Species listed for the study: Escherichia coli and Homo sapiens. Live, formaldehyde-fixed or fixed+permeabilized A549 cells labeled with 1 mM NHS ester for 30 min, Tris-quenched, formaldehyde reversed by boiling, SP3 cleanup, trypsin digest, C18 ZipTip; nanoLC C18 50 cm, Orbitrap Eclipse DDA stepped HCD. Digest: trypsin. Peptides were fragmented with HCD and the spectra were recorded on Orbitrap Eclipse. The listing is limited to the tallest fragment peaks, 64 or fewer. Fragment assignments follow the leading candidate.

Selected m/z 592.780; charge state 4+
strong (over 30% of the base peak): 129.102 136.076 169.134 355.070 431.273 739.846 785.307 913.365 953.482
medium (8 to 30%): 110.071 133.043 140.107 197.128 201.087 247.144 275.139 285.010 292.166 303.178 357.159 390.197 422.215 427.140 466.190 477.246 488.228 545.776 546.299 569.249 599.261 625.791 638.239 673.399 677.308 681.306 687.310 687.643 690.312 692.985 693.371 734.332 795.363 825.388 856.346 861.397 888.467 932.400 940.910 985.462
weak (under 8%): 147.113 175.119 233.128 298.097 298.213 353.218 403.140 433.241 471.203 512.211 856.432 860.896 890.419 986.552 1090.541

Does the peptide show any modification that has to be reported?
Affirmative: carbamidomethylation on C5, carbamidomethylation on C10 and deamidation on N15.

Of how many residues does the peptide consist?
18 amino acid residues.

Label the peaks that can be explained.
- 147.11: y1
- 431.27: y3
- 546.30: y4
- 693.37: y5
- 856.43: y6
- 953.48: y7
- 477.25: y7 2+
- 1090.54: y8
- 545.78: y8 2+
- 625.79: y9 2+
- 690.31: y10 2+
- 739.85: y11 2+
- 860.90: y13 2+
- 940.91: y14 2+
- 692.99: y16 3+
- 292.17: b2
- 890.42: b7
- 129.10: y1-H2O
- 681.31: y10-H2O 2+
- 795.36: y12-NH3 2+
- 932.40: y14-NH3 2+
- 275.14: b2-NH3
- 169.13: internal-PV-CO
- 197.13: internal-PV
- 298.10: internal-C[Carbamidomethyl]H
- 357.16: internal-PVC[Carbamidomethyl]
- 403.14: internal-C[Carbamidomethyl]NQ
- 427.14: internal-EC[Carbamidomethyl]H
- 471.20: internal-PVC[Carbamidomethyl]N
- 599.26: internal-PVC[Carbamidomethyl]NQ
- 110.07: H immonium
- 133.04: C(cam) immonium
- 136.08: Y immonium
- 861.40: y13 2+ M+1

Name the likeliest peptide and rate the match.
1. YKPVC[Carbamidomethyl]NQVEC[Carbamidomethyl]HPYFN[Deamidated]QRK - confident, 99%

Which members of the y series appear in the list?
y1, y3, y4, y5, y6, y7, y8, y9, y10, y11, y13, y14 and y16.

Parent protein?
Aldo-keto reductase family 1 member C1 (AKR1C1, Q04828, Homo sapiens), residues 184 to 201; it is shared, with other genes numbering 1.

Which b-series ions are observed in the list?
b2 and b7.